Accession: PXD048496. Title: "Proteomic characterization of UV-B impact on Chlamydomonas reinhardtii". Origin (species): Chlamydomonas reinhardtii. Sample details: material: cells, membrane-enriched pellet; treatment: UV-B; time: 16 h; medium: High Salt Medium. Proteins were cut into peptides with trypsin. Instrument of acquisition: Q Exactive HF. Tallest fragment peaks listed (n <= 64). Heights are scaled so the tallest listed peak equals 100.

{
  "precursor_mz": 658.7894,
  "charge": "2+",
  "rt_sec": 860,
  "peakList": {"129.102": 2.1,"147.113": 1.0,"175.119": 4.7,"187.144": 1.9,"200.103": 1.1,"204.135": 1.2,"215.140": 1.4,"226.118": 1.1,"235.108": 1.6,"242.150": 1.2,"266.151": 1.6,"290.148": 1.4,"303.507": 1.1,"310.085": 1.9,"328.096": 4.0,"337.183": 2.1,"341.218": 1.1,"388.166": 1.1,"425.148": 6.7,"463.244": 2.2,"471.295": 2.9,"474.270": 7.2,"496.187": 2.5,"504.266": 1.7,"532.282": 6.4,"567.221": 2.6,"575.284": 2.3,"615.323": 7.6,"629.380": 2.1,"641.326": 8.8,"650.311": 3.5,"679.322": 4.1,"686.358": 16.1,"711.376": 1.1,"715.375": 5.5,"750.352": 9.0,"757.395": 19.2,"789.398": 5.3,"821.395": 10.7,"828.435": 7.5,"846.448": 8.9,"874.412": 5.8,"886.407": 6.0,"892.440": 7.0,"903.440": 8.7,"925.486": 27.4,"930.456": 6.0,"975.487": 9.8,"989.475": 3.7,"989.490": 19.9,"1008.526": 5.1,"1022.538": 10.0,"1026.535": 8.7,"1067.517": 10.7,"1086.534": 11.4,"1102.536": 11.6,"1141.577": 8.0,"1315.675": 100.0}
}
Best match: C(+39.99)SPPAAAM(+15.99)ATANR
How sure: 75%
Could also be: none found
Peak labels: {"y1": 175.119, "internal PPA": 266.151, "b3-18": 310.085, "b3": 328.096, "b4": 425.148, "b5": 496.187, "y5": 532.282, "b6": 567.221, "y6-64": 615.323, "y6": 679.322, "y7-64": 686.358, "y7": 750.352, "y8-64": 757.395, "y8": 821.395, "y9-64": 828.435, "y9-18": 874.412, "y9": 892.440, "y10-64": 925.486, "y10": 989.490, "y11-64": 1022.538, "y11": 1086.534}